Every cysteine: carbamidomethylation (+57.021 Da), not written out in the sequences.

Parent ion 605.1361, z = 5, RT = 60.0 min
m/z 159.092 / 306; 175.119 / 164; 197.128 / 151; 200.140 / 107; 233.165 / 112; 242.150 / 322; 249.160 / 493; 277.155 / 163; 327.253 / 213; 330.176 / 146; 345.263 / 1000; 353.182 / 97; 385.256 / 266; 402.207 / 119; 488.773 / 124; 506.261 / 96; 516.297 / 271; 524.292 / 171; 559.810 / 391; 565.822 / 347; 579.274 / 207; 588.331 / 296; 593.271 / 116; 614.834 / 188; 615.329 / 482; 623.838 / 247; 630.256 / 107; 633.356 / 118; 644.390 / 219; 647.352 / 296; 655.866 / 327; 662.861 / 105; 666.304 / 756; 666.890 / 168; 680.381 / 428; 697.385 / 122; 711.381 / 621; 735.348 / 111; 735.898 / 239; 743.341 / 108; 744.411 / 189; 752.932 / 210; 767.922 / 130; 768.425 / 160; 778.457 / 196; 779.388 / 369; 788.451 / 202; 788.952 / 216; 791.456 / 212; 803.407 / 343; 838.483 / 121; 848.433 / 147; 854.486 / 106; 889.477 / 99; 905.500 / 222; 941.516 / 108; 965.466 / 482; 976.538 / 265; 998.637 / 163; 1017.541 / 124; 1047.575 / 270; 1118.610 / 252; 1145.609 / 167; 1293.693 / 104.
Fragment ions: 175.119: y1 +R, 385.256: y3 +PL, 516.297: y4 +M, 644.390: y5 +K, 791.456: y6 +F, 905.500: y7 +N, 976.538: y8 +A, 488.773: y8 2+, 1047.575: y9 +A, 524.292: y9 2+, 1118.610: y10 +A, 559.810: y10 2+, 623.838: y11 2+ +Q, 680.381: y12 2+ +L, 744.411: y13 2+ +Q, 277.155: b2 +LY, 565.822: b10 2+, 1293.693: b11 +Y, 647.352: b11 2+, 711.381: b12 2+ +Q, 767.922: b13 2+ +I, 615.329: y11-NH3 2+, 735.898: y13-NH3 2+, 249.160: a2, 242.150: QI internal, 768.425: b13 2+ isotope
Rank 1: LYGFKIHSLAYQIQLQAAANFKMPLR
Probability: 99%
Lower-ranked matches: none found
Formula: C142H221N37O34S
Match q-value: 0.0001
Further peaks fit a co-eluting peptide: MGGLTQFIWISSDTTR/3 at m/z 604.97, with 579.274: y5, 666.304: y6, 735.348: b7, 779.388: y7, 848.433: b8, 965.466: y8

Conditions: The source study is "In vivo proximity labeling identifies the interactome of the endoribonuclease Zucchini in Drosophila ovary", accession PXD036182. In terms of species, the sample is from Drosophila melanogaster. Sample details: material: ovary; genotype: transgenic Zucchini-TurboID; treatment: bait: Zucchini-TurboID; extract: streptavidin-enriched biotinylated peptides. Enzyme used for proteolysis: trypsin. Instrument: Orbitrap Eclipse, HCD.